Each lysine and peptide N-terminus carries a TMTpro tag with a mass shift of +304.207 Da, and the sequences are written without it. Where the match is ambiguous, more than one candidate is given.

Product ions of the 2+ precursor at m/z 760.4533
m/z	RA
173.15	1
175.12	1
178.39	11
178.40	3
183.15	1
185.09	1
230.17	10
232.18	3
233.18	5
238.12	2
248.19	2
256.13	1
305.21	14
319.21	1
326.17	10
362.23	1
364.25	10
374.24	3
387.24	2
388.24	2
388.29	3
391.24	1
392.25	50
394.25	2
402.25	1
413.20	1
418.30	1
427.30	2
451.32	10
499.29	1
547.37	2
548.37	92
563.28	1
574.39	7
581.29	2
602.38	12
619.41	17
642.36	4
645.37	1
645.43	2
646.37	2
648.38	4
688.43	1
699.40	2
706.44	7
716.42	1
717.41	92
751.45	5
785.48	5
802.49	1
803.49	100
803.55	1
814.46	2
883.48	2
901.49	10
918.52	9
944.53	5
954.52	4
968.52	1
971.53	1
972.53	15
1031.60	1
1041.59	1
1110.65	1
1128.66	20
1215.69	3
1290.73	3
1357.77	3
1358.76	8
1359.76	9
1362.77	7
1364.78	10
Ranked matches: {"SPLDPSAPK": "secure"}
Calculated mass: 1518.8903 Da
Error: +1.2 ppm
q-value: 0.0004
Organism: Saccharomyces cerevisiae
Measured neutral mass: 1518.892 Da
Order not shown by the fragments: none
Matched peaks: y1 451.32, y2 548.37, y3 619.41, y4 706.44, y5 803.49, y5(2+) 402.25, y6 918.52, y7 1031.60, y8 1128.66, b1 392.25, b3 602.38, b4 717.41, b5 814.46, b6 901.49, b7 972.53, y4-H2O 688.43, y5-H2O 785.48, y8-H2O 1110.65, b4-H2O 699.40, b6-H2O 883.48, b7-H2O 954.52, a1 364.25, a3 574.39, a7 944.53, precursor-H2O(2+) 751.45, internal PS 185.09, internal PSA-H2O 238.12, internal PSA 256.13, internal PLD 326.17, internal LDPS 413.20, internal PLDPSA 581.29, cleaved tag 305.21

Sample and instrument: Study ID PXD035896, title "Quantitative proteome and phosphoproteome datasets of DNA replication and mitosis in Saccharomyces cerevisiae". Sample from Saccharomyces cerevisiae. Sample details: strain: W303; material: cells; genotype: wild type; medium: YEPD (yeast extract, peptone, glucose); method: TMT isobaric labelling. Peptides were generated by digestion with trypsin. Frag. method: HCD.